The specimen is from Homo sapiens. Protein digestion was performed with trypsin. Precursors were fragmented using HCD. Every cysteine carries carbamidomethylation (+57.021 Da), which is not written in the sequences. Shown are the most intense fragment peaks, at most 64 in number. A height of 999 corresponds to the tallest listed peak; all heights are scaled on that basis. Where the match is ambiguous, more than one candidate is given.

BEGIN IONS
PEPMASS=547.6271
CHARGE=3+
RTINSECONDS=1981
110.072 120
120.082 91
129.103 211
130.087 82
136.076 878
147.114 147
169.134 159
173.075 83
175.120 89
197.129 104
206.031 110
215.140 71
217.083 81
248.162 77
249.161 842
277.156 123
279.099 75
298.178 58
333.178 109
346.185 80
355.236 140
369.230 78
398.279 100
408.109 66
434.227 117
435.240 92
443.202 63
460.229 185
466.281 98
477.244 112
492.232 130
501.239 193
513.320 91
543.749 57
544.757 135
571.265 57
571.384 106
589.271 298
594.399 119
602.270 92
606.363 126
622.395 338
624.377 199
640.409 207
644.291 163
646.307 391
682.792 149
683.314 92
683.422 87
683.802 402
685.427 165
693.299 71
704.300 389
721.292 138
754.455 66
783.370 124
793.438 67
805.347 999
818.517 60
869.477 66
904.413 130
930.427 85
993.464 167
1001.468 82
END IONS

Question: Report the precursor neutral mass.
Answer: The m/z less the proton mass (1.00728), all multiplied by 3, is 1639.859 Da.

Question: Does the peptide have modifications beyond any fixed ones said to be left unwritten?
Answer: No modification to report.

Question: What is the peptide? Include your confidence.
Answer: ELKVGIPVTDENGNR
Certainty: firm, 99%

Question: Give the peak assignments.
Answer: {"y1": 175.120, "a2": 215.140, "internal PVT": 298.178, "y3": 346.185, "b7++": 369.230, "internal LKVG": 398.279, "y4-NH3": 443.202, "y4": 460.229, "y9-H2O++": 492.232, "y9++": 501.239, "y5-H2O": 571.265, "y5": 589.271, "b6-H2O": 622.395, "b6": 640.409, "y6": 704.300, "y7": 805.347, "b8-H2O": 818.517, "y8": 904.413, "y9": 1001.468}

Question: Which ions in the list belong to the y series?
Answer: y1, y3, y4, y5, y6, y7, y8 and y9.

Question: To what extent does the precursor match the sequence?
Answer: The deviation from the calculated m/z of 547.6249 is +4.0 ppm.

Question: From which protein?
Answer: Sideroflexin-1 (SFXN1, Q9H9B4), residues 200 to 214.